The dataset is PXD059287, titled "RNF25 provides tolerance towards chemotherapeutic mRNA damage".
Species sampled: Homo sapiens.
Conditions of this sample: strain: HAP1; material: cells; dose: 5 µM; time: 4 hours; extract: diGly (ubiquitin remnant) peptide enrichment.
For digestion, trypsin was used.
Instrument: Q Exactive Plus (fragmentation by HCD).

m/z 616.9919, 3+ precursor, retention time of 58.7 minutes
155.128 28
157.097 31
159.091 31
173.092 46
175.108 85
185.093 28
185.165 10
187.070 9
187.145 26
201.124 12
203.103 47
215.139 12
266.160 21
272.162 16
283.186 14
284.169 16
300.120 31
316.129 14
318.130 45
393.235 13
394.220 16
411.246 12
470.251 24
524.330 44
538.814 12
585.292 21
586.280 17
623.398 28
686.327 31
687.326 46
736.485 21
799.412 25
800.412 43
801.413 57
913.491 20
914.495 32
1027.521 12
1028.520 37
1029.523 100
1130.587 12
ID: TAVWEEGPGGELVIQQK[Label:13C(6)15N(2)] [confident]
Modified residues: a heavy SILAC label on K17
Molecular formula: C76[13C]6H129N19[15N]2O27
Calculated mass: 1847.9509 Da
Mass error: +1.6 ppm
Bonds covered: 9 of 16
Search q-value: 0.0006
Source protein: GTPase Era, mitochondrial (ERAL1, O75616)
Protein's organism: Homo sapiens
Order not shown by the fragments: T1-A2, W4-G7, P8-E11
Peaks accounted for: b2 at 173.092; y4 at 524.330; immonium W at 159.091; y1 at 155.128; y5 at 623.398; y6 at 736.485; y2-NH3 at 266.160; b3 at 272.162; y3-NH3 at 394.220; y2 at 283.186; y3-H2O at 393.235; y10^2+ at 538.814; y3 at 411.246